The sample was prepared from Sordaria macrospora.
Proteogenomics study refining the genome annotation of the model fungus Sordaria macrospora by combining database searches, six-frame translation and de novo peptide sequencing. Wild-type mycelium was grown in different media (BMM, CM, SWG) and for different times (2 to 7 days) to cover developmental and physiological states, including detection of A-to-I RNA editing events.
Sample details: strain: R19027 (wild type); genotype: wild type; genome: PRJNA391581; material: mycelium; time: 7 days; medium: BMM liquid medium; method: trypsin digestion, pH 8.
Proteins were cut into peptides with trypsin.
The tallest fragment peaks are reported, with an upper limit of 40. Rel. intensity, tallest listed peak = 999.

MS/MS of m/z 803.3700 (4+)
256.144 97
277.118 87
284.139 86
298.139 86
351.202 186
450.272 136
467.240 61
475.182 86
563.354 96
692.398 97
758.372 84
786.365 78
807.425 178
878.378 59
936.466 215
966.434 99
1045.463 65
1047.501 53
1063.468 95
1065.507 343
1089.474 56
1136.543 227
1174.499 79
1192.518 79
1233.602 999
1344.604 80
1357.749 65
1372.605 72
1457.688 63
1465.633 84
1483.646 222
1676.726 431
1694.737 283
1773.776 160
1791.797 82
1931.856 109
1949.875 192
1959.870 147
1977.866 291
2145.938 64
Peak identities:
1233.60	y11
1676.73	b15-H2O
1065.51	y9
1977.87	b17
1694.74	b15
1136.54	y10
1483.65	b13
936.47	y8
1949.88	a17
351.20	y3
807.43	y7
1773.78	b16-H2O
1959.87	b17-H2O
450.27	y4
256.14	internal-PW-CO
692.40	y6
563.35	y5
1063.47	b9
277.12	internal-FE
298.14	internal-PAE
284.14	internal-PW
475.18	b4-H2O
1465.63	b13-H2O
1791.80	b16
1192.52	b10
1174.50	b10-H2O
1372.61	b24-NH3(2+)
1045.46	b9-H2O
2145.94	b19
1047.50	y9-H2O
Call: ESFEIGREDEPGHPNPWPAEEDELVGFK, probability 0.99
Mods: none | Elemental formula: C143H204N36O49 | Explained intensity: 88% | Bonds covered: 14 of 27 | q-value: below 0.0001 | Order not shown by the fragments: E1-D9, P11-H13, P14-N15, G26-K28